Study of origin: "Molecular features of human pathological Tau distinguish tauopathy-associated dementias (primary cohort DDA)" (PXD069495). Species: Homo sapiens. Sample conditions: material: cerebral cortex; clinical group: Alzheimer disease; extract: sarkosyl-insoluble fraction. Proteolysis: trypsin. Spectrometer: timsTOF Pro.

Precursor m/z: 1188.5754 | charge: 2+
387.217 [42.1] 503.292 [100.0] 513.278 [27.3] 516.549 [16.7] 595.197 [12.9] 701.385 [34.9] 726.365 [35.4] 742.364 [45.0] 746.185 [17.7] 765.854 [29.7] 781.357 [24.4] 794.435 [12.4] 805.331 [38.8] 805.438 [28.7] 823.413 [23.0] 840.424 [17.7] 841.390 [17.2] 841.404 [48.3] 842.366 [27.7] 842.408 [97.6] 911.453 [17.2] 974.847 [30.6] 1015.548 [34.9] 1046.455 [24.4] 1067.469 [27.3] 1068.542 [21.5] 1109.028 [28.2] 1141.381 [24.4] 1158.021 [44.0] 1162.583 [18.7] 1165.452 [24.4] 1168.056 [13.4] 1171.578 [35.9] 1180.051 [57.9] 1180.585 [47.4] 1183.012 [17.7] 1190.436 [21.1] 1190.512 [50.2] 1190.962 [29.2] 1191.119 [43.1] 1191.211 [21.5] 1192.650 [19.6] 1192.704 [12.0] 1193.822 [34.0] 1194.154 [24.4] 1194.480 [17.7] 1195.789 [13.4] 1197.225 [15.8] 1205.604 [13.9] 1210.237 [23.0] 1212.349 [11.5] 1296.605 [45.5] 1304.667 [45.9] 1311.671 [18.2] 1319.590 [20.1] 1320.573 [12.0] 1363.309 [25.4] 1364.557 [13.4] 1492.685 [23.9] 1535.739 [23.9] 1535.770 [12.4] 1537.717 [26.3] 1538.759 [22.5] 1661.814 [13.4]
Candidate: MVRPNQDGTLIASC[+71.0371]SNDQTVR - 60%
Fragment ions: 387.22 b3; 503.29 y4; 726.37 b6; 841.40 b7; 1180.05 prec-17^2; 1535.74 y14